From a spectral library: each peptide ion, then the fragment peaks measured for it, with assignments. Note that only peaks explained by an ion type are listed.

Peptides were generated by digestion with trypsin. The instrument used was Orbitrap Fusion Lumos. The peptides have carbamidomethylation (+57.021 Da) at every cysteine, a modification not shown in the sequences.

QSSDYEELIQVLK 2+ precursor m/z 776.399
101.071,37 "a1";
129.102,34 "y1-H2O";
130.086,25 "y1-NH3";
136.076,82 "immonium Y";
147.113,59 "y1";
188.103,31 "a2";
198.087,33 "b2-H2O";
199.071,29 "b2-NH3";
216.097,33 "b2";
242.149,27 "int(IQ)";
259.091,18 "int(EE)";
260.196,74 "y2";
293.114,27 "int(YE)";
341.217,33 "int(IQV)";
355.233,18 "int(LIQ)";
359.265,52 "y3";
400.145,39 "b4-H2O";
401.129,87 "b4-NH3";
470.301,36 "y4-NH3";
487.323,79 "y4";
564.193,23 "b5-NH3";
600.407,64 "y5";
693.236,28 "b6-NH3";
713.494,46 "y6";
842.534,96 "y7";
934.372,71 "b8-H2O";
971.577,100 "y8";
1047.464,38 "b9-H2O";
1134.641,48 "y9";
1175.515,47 "b10-H2O";
1249.664,24 "y10";
1336.696,43 "y11"
Confidence: very high